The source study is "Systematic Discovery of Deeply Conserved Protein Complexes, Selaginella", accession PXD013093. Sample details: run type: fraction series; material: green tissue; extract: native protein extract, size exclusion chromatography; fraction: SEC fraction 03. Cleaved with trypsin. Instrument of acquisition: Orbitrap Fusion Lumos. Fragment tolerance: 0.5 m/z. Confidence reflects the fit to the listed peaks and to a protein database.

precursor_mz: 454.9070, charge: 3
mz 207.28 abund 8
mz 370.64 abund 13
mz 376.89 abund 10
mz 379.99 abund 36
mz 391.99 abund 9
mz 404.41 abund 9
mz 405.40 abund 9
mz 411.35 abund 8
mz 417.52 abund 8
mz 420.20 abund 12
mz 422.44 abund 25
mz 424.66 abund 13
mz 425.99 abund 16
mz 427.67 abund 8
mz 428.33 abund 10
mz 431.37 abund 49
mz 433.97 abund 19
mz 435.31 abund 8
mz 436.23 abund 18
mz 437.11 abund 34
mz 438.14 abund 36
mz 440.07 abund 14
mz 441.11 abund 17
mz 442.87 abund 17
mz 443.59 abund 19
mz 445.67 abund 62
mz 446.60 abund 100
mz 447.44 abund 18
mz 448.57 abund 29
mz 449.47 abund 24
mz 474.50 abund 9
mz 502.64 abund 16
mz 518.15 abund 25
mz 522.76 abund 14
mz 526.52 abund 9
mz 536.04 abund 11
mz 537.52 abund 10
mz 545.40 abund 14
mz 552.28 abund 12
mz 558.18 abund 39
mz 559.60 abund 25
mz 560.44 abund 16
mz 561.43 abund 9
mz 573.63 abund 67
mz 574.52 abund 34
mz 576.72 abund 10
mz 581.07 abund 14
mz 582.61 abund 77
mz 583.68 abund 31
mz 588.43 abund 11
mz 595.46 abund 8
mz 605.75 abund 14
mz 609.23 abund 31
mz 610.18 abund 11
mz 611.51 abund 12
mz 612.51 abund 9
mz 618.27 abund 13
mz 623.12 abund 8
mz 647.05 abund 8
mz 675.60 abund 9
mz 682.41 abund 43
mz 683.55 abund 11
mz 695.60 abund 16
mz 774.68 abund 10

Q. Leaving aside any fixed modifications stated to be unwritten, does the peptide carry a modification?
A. No modifications to list.

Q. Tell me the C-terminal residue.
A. The residue is lysine (K).

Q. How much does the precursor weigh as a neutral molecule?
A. The neutral mass is 1361.699 Da, from (m/z − 1.00728) × 3.

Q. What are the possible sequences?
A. AKEFEFHDIVK (high)

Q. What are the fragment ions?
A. 379.99 y6++, 582.61 y9++, 431.37 y10+++, 376.89 b6++, 445.67 b7++, 502.64 b8++, 559.60 b9++, 609.23 b10++, 435.31 y7-H2O++

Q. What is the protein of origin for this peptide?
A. fumarate hydratase (SELMODRAFT_113300, D8SC31), residues 193 to 203 (not unique: other genes encoding it, 1).

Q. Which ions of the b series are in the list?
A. b6, b7, b8, b9 and b10.

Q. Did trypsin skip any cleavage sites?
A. 1 found, after K2.